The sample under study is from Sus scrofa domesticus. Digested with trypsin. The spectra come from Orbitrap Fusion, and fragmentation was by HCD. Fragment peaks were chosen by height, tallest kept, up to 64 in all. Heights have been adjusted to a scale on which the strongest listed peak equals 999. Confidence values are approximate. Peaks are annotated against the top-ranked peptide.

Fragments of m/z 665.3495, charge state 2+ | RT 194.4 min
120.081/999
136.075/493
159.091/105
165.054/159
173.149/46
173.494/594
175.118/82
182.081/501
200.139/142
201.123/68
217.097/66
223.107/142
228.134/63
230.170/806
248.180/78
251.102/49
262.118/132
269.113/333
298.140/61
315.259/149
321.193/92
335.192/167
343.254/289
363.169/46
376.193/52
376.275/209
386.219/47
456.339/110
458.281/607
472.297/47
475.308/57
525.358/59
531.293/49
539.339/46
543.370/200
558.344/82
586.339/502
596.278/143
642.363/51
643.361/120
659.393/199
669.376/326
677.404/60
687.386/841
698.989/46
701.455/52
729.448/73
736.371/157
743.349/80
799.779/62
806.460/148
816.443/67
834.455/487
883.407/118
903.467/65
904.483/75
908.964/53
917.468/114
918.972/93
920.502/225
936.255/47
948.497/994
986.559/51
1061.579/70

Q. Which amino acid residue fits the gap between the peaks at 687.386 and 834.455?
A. Delta = 147.069; match: phenylalanine (F) (residue mass 147.068).

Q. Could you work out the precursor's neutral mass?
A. With 1.00728 as the proton mass, (m/z − 1.00728) × 2 = 1328.684 Da.

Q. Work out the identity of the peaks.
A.
y1+	182.081
y2+	269.113
b1+	343.254
b2+	458.281
b3+	586.339
b4+	687.386
b5+	834.455
b6+	948.497
b7+	1061.579
y2-H2O+	251.102
b4-H2O+	669.376
b5-H2O+	816.443
a1+	315.259
a3+	558.344
a4+	659.393
a5+	806.460
a6+	920.502
internal NI-CO	200.139
internal IS	201.123
internal NI	228.134
internal FN	262.118
internal TFN	363.169
imm(F)	120.081
imm(Y)	136.075
intact tag	230.170

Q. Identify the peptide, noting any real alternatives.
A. [TMT6plex]-LDQTFNISY
P(correct): 99%
Other candidates: -

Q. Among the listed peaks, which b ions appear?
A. b1, b2, b3, b4, b5, b6 and b7.

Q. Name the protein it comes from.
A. NADH dehydrogenase [ubiquinone] 1 beta subcomplex subunit 4 (NDUFB4, A0A8D1I4J9), residues 121 to 129.

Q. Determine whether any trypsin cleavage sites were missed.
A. Zero.

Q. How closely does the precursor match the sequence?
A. That is an error of +2.2 ppm, since the calculated m/z is 665.3480.